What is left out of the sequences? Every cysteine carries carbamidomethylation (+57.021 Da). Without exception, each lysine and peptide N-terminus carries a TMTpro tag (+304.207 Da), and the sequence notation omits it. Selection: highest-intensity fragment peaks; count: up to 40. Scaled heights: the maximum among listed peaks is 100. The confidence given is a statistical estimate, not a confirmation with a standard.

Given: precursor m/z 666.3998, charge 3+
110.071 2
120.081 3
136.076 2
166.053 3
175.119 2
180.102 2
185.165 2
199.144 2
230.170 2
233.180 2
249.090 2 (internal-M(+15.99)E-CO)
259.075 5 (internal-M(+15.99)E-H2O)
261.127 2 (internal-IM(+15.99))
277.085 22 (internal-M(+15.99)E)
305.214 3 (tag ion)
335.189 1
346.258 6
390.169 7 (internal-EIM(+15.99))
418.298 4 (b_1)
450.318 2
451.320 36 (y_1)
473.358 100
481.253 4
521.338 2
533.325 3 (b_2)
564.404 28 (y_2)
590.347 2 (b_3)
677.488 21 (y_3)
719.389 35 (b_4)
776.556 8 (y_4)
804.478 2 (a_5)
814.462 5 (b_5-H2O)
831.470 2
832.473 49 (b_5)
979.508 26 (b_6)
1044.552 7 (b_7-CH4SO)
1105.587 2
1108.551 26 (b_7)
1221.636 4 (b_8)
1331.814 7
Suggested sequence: IDGEIM(+15.99)ELVLIK
Confidence in the match: 0.99
Calculated mass: 1996.1775 Da | Matched intensity: 67% | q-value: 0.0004 | Taxon: Python bivittatus | Order not fixed by the main ion series: none

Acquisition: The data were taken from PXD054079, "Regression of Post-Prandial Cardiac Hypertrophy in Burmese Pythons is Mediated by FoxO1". The sample was prepared from Python bivittatus. Sample details: material: heart ventricle tissue; mixed: pooled feeding timepoints (TMT multiplex). Protein cleavage by trypsin. Acquisition instrument: Q Exactive HF-X. Multiply charged fragments may be listed at their singly charged m/z, since the data were charge-deconvoluted.